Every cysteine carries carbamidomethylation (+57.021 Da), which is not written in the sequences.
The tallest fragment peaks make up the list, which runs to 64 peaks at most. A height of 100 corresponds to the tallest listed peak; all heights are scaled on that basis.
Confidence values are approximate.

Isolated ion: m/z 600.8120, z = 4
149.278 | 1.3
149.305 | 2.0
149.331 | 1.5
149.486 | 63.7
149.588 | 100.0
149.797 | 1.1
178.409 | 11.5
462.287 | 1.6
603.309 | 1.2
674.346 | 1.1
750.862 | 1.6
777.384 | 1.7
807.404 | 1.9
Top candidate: EGAAHLGQQSAHLAELIAELEGR (60%)
Measured neutral mass: 2399.219 Da
Explained peaks: 807.40 -> b16^2+, 750.86 -> b15^2+, 603.31 -> y5, 674.35 -> y6

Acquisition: The sample is from Homo sapiens. The sample: strain: U2OS; material: cells; genotype: DMXL1-mNeonGreen tagged; extract: anti-mNeonGreen immunoprecipitate, DSSO cross-linked peptides. Digestion: trypsin. Instrument: Orbitrap Fusion Lumos (fragmentation by HCD).